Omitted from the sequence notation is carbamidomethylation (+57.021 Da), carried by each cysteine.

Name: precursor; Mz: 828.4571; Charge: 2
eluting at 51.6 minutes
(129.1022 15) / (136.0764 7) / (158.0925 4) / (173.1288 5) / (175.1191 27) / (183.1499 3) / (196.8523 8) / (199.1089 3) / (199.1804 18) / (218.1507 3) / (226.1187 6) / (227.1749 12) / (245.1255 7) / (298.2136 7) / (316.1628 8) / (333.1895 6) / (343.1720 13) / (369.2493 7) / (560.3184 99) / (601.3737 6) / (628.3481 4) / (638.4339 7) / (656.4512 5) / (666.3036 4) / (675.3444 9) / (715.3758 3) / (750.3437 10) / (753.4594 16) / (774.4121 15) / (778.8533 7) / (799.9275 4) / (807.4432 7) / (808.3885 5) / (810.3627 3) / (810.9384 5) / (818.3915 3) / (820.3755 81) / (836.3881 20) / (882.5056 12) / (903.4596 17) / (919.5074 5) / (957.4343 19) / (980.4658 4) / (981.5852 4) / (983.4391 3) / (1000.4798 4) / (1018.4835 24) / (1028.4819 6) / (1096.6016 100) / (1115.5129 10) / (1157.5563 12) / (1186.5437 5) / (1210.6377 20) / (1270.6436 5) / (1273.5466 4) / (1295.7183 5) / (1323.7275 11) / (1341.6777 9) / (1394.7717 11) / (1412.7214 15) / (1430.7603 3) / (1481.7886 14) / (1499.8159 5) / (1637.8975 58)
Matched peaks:
175.1191: y(1) +R
333.1895: y(3) +AS
560.3184: y(5) +NI
675.3444: y(6) +D
774.4121: y(7) +V
903.4596: y(8) +E
1018.4835: y(9) +D
715.3758: y(13)++
227.1749: b(2) +LI
298.2136: b(3) +A
369.2493: b(4) +A
638.4339: b(6) +LR
753.4594: b(7) +D
882.5056: b(8) +E
981.5852: b(9) +V
1096.6016: b(10) +D
1210.6377: b(11) +N
1323.7275: b(12) +I
1394.7717: b(13) +A
1481.7886: b(14) +S
158.0925: y(1)-NH3
245.1255: y(2)-NH3
316.1628: y(3)-NH3
1000.4798: y(9)-H2O
1157.5563: y(10)-NH3
1270.6436: y(11)-NH3
1341.6777: y(12)-NH3
1412.7214: y(13)-NH3
199.1804: a(2)
Top candidate: LIAALRDEVDNIASR
Probability correct: 99%
Molecular formula: C70H122N22O24
Error: -0.4 ppm
Intensity explained: 59%
Cleavages seen: 12 of 14
Protein match: DUF1479 domain protein (SMACR_09161, A0A8S8ZTB3)

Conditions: Derived from Sordaria macrospora. Conditions of this sample: strain: R19027 (wild type); genotype: wild type; genome: PRJNA391581; material: mycelium; time: 7 days; medium: BMM liquid medium; method: trypsin digestion, pH 8. Protease used: trypsin.